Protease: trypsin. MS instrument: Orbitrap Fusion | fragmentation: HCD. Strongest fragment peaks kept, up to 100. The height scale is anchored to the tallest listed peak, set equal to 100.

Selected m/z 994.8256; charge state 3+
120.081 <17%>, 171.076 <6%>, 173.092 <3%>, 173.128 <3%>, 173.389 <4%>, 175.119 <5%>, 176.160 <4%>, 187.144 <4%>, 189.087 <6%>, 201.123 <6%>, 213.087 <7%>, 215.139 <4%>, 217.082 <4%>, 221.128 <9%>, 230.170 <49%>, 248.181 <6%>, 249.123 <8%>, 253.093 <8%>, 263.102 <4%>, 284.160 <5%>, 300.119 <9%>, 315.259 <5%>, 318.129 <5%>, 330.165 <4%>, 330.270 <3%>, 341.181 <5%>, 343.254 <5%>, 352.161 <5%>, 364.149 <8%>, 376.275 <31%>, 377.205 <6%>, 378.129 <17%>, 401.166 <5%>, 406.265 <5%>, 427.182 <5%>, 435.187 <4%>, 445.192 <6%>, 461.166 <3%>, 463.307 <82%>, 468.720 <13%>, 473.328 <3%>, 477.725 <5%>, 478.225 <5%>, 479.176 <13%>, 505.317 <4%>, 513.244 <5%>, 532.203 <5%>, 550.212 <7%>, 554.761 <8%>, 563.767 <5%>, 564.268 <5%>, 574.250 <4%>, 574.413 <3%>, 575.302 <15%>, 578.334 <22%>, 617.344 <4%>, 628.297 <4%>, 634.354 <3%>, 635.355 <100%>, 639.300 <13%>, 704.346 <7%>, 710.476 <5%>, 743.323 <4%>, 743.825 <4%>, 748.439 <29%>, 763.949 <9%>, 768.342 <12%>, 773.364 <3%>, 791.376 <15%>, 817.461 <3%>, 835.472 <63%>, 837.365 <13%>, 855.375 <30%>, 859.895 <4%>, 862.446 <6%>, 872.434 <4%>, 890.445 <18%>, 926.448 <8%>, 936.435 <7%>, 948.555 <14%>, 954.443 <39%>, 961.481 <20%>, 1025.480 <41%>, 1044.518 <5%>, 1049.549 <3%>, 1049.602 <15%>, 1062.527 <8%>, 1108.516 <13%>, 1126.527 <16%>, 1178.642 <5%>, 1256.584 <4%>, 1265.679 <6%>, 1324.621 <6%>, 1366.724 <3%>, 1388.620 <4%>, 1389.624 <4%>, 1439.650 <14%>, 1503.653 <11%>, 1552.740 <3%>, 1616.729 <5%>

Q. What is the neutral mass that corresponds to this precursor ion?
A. Applying (m/z − 1.00728) × 3 yields 2981.455 Da.

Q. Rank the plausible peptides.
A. (tmt)-M(ox)FDESVATFDDLTSETISIGDSK(tmt), 99%

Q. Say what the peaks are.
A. 120.081 [imm F] | 171.076 [int(TS-H2O)] | 173.092 [int(AT)] | 173.128 [int(IS-CO)] | 187.144 [int(LT-CO)] | 189.087 [int(TS)] | 201.123 [int(IS)] | 215.139 [int(LT)] | 217.082 [int(ES)] | 221.128 [int(TF-CO)] | 230.170 [tag ion] | 249.123 [int(TF)] | 263.102 [int(FD)] | 300.119 [int(TSE-H2O)] | 318.129 [int(TSE)] | 330.165 [int(DLT)] | 364.149 [int(TFD)] | 376.275 [y1] | 377.205 [b1] | 378.129 [int(FDD)] | 435.187 [int(ATFD)] | 445.192 [int(DDLT)] | 463.307 [y2] | 479.176 [int(FDES)] | 575.302 [b3-CH4SO] | 578.334 [y3] | 617.344 [y4-H2O] | 635.355 [y4] | 639.300 [b3] | 704.346 [b4-CH4SO] | 748.439 [y5] | 768.342 [b4] | 791.376 [b5-CH4SO] | 817.461 [y6-H2O] | 835.472 [y6] | 837.365 [b5-H2O] | 855.375 [b5] | 890.445 [b6-CH4SO] | 926.448 [a6] | 936.435 [b6-H2O] | 948.555 [y7] | 954.443 [b6] | 961.481 [b7-CH4SO] | 1025.480 [b7] | 1049.602 [y8] | 1062.527 [b8-CH4SO] | 1108.516 [b8-H2O] | 1126.527 [b8] | 1178.642 [y9] | 1265.679 [y10] | 1324.621 [b10-CH4SO] | 1366.724 [y11] | 1388.620 [b10] | 1389.624 [b10 isotope] | 1439.650 [b11-CH4SO] | 1503.653 [b11] | 1552.740 [b12-CH4SO] | 1616.729 [b12]

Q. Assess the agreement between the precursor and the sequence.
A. The error is +2.7 ppm, given a calculated m/z of 994.8229.